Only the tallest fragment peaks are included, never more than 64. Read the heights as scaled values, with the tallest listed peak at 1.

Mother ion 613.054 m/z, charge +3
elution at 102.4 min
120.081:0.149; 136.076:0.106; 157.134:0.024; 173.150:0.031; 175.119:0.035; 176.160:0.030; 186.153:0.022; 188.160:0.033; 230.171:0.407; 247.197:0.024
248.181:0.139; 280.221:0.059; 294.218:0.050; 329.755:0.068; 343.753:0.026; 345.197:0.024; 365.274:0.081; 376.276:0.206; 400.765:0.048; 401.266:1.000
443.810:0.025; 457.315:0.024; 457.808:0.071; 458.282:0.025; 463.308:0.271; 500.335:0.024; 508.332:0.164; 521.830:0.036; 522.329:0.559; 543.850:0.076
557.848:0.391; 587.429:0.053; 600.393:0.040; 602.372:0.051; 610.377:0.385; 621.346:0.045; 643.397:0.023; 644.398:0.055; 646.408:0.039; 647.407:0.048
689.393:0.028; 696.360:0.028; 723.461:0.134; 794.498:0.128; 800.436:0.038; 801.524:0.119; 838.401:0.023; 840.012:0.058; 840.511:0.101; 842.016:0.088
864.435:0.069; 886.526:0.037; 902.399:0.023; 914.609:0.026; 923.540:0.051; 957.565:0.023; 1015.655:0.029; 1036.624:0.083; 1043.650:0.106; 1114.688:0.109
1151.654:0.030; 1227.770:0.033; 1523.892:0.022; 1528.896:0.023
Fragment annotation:
  120.081 immonium F
  230.171 intact tag
  294.218 b1(2+)
  343.753 b2(2+)
  376.276 y1
  401.266 b3(2+)
  457.808 b4(2+)
  463.308 y2
  522.329 b5(2+)
  557.848 b6(2+)
  587.429 b1
  610.377 y3
  723.461 y4
  794.498 y5
  801.524 b3
  914.609 b4
  923.540 y6
  1015.655 a5
  1036.624 y7
  1043.650 b5
  1114.688 b6
  1151.654 y8
  1227.770 b7
Match: [+229.1629]-K[+229.1629]VDIEAIFSK[+229.1629]
Confidence: secure, 99%
Other possibilities: nothing close
Molecular formula: C77[13C]12H148N15[15N]3O22 | Matched intensity: 69% | Cleavages seen: 9 of 9 | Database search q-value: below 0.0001 | Protein: RNA-binding Raly-like protein (Ralyl, Q8BTF8) | Residues: 35-44 | Protein's organism: Mus musculus | Residues whose order the peaks leave open: none

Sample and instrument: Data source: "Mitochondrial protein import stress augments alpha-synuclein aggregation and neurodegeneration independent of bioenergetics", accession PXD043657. Sample source (organism): Mus musculus. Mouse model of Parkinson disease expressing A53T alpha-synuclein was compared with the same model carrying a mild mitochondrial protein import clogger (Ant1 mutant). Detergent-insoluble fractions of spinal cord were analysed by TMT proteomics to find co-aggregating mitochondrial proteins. Recorded for this sample: material: spinal cord, Triton X-100 insoluble fraction; extract: 0.5% Triton X-100 insoluble fraction. Enzyme used for proteolysis: trypsin. For these measurements the instrument was Orbitrap Fusion Lumos.